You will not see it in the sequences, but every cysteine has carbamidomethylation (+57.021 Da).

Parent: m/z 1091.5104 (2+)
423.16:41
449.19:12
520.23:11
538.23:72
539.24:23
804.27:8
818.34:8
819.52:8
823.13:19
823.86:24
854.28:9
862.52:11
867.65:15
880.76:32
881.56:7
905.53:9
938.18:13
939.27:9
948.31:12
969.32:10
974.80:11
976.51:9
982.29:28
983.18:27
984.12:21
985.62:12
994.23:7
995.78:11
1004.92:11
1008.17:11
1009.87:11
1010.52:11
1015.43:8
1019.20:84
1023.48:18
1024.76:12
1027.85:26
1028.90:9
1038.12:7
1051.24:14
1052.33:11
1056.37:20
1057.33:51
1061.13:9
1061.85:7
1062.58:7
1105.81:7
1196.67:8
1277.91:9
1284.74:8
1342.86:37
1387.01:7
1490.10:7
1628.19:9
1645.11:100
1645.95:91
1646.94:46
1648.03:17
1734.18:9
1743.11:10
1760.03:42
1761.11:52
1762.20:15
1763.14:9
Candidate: HGLDN(+0.98)YRGYSLGNWVCAAK
ID confidence: 99%
Theoretical neutral mass: 2181.0062 Da; Precursor mass error: +0.0 ppm; Share of listed intensity explained: 42%; Cleavages seen: 6 of 18; Taxon: Gallus gallus
Peaks accounted for: 423.16 (b4), 449.19 (y4), 520.23 (b5-H2O), 538.23 (b5), 539.24 (b5 isotope), 823.13 (y14(2+)), 867.65 (b15(2+)), 880.76 (y15(2+)), 905.53 (y8), 938.18 (y16(2+)), 1105.81 (y10), 1277.91 (b11), 1645.11 (y14), 1645.95 (y14 isotope), 1760.03 (y15), 1761.11 (y15 isotope)

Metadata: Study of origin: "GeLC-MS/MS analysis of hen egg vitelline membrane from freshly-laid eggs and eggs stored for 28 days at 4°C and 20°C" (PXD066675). This one is from Gallus gallus. Sample conditions: strain: Lohmann Tradition laying hens; material: egg vitelline membrane; time: 28 days storage; treatment: storage at 20 °C. Digest: trypsin. These spectra were measured on LTQ Orbitrap Velos. Fragment tolerance: 0.5 m/z.